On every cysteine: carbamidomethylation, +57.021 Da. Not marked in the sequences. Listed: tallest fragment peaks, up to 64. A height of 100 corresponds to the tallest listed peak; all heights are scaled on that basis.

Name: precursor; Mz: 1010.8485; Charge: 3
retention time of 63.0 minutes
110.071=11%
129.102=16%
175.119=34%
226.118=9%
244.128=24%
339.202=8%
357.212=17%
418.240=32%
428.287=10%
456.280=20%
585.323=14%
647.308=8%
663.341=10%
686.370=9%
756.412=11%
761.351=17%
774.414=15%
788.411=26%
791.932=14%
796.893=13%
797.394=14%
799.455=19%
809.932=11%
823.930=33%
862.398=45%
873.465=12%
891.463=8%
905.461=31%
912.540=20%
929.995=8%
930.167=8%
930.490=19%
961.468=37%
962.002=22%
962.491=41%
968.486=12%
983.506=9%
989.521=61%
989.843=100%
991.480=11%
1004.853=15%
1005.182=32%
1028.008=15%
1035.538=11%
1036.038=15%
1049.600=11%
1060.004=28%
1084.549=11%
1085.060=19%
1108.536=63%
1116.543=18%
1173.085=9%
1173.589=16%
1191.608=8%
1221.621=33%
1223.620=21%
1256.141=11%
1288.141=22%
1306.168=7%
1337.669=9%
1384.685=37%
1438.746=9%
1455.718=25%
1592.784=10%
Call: KDLVETLLHEM(+15.99)IHAYLFVTNNDKDR (0.99)
Mods: oxidation on M11 | Formula: C134H212N36O42S | Calculated mass: 3029.5281 Da | Source protein: DNA-dependent metalloprotease SPRTN (SPRTN, Q9H040) | Protein positions: 103-127 | Organism: Homo sapiens | Residues the ladder does not order: K1-D2, E10-M11, N21-D22, K23-D24
Peak annotations:
  110.071 immonium H
  175.119 y(1)
  226.118 b(2)-H2O
  244.128 b(2)
  339.202 b(3)-H2O
  357.212 b(3)
  418.240 y(3)
  428.287 a(4)
  456.280 b(4)
  585.323 b(5)
  647.308 y(5)
  663.341 b(11)^2
  686.370 b(6)
  761.351 y(6)
  788.411 b(13)^2
  796.893 y(13)^2
  797.394 y(13)^2+i
  799.455 b(7)
  823.930 b(14)^2
  862.398 y(7)
  905.461 b(15)^2
  912.540 b(8)
  961.468 y(8)
  962.002 b(16)^2
  989.521 p-CH4SO^3
  991.480 y(16)^2
  1004.853 p-H2O^3
  1005.182 p-H2O^3+i
  1028.008 y(17)-CH4SO^2
  1035.538 b(17)^2
  1036.038 b(17)^2+i
  1049.600 b(9)
  1060.004 y(17)^2
  1084.549 y(18)-CH4SO^2
  1085.060 y(18)-CH4SO^2+i
  1108.536 y(9)
  1116.543 y(18)^2
  1173.085 y(19)^2
  1173.589 y(19)^2+i
  1191.608 y(20)-CH4SO^2
  1221.621 y(10)
  1223.620 y(20)^2
  1256.141 y(21)-CH4SO^2
  1288.141 y(21)^2
  1337.669 y(22)^2
  1384.685 y(11)
  1438.746 b(12)
  1455.718 y(12)
  1592.784 y(13)

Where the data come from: The sample originates from Homo sapiens. Cleaved with trypsin. Ion dissociation was performed by HCD.